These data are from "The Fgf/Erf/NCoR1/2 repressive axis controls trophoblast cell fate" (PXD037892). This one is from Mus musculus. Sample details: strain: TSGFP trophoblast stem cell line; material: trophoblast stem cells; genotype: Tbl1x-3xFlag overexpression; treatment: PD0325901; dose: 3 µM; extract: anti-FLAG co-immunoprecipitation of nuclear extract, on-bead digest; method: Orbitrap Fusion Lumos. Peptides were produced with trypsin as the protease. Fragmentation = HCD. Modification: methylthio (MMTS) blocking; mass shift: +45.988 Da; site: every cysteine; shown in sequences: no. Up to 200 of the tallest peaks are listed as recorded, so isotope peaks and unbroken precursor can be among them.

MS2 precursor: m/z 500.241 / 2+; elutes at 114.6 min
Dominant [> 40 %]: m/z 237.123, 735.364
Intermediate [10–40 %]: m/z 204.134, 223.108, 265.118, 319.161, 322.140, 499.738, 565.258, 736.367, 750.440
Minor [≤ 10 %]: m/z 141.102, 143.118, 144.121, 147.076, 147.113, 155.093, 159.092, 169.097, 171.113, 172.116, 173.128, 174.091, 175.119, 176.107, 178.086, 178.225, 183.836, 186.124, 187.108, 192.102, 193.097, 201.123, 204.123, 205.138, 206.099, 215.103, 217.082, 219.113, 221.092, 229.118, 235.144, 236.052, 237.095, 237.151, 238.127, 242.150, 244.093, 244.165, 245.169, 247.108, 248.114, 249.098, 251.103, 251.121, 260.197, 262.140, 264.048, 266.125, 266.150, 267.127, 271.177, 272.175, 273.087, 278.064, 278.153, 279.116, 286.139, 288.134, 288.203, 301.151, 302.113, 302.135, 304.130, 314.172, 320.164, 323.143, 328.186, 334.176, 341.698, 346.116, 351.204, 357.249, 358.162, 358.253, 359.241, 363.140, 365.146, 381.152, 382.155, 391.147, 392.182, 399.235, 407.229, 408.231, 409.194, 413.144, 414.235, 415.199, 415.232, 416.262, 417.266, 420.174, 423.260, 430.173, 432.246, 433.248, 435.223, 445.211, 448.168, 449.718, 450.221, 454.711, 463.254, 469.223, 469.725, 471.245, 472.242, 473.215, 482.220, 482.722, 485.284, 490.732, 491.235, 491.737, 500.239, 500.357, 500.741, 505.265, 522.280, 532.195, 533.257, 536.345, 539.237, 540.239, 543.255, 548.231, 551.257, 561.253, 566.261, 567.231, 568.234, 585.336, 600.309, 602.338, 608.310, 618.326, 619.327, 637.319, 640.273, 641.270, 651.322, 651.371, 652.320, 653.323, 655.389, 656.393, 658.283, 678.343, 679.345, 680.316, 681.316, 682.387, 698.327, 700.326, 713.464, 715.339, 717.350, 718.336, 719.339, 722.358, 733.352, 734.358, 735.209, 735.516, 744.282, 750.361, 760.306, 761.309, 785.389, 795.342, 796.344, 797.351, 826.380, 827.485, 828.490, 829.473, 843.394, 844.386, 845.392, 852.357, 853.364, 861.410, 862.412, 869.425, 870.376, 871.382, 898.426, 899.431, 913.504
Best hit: TYGICGAIR (0.99)
Molecular formula: C42H70N12O12S2 | Calculated mass: 998.4678 Da | Matched intensity: 61% | Bond coverage: 8 of 8 | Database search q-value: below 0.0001 | Observed mass: 998.467 Da
Assigned peaks:
143.118 GI-CO internal
144.121 GI-CO internal isotope
171.113 GI internal
172.116 GI internal isotope
175.119 y1
193.097 YG-CO internal
221.092 YG internal
237.123 a2
238.127 a2 isotope
242.150 GAI internal
247.108 b2-H2O
265.118 b2
271.177 y2-NH3
278.064 CGA internal
288.203 y2
304.130 b3-H2O
322.140 b3
323.143 b3 isotope
334.176 YGI internal
359.241 y3
391.147 ICGA internal
399.235 y4-NH3
407.229 a4
408.231 a4 isotope
416.262 y4
417.266 y4 isotope
435.223 b4
449.718 y8^2+
450.221 y8^2+ isotope
491.235 p-H2O^2+
491.737 p-H2O^2+ isotope
500.239 p^2+
500.741 p^2+ isotope
548.231 y5-NH3
565.258 y5
566.261 y5 isotope
678.343 y6
679.345 y6 isotope
718.336 y7-NH3
719.339 y7-NH3 isotope
735.364 y7
736.367 y7 isotope
898.426 y8
899.431 y8 isotope